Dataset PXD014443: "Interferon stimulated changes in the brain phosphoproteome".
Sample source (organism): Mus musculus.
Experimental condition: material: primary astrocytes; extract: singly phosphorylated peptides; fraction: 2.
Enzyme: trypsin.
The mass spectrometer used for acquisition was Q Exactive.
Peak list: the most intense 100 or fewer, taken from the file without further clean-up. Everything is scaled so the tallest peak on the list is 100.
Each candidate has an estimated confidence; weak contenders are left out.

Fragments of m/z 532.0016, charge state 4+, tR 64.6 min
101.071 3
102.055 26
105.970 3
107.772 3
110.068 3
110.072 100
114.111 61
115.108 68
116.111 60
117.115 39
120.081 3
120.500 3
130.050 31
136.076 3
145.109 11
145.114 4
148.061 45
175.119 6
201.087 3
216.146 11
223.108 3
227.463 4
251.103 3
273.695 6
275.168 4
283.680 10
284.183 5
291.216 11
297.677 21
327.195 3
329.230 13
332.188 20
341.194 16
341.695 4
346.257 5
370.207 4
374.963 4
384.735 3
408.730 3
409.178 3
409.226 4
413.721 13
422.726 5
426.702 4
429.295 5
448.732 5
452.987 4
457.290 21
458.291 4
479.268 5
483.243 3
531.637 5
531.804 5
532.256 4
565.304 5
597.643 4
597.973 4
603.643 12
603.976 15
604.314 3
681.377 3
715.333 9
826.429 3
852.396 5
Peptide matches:
  (itraq4)-ALQHSYLHK(itraq4)EES(ph)DAE - 95%
Modified residues: an iTRAQ 4-plex tag on the N-terminus, an iTRAQ 4-plex tag on K9 and phosphorylation on S12; Elemental formula: C83[13C]6H138N23[15N]2O33P; Precursor mass error: +0.2 ppm; Explained intensity: 77%; Cleavages seen: 8 of 14; Taxon: Mus musculus; Measured neutral mass: 2123.977 Da
Fragment annotation: 101.071 (imm Q), 102.055 (imm E), 110.072 (imm H), 114.111 (tag reporter), 115.108 (tag reporter), 116.111 (tag reporter), 117.115 (tag reporter), 130.050 (y1-H2O), 136.076 (imm Y), 145.109 (whole tag), 148.061 (y1), 201.087 (y2-H2O), 216.146 (b1), 223.108 (int(SY-CO)), 251.103 (int(SY)), 297.677 (b4^2), 329.230 (b2), 332.188 (b5-H2O^2), 341.194 (b5^2), 341.695 (b5^2 13C), 413.721 (b6-H2O^2), 422.726 (b6^2), 429.295 (a3), 457.290 (b3), 458.291 (b3 13C), 479.268 (b7^2), 681.377 (b5), 826.429 (b6-H2O)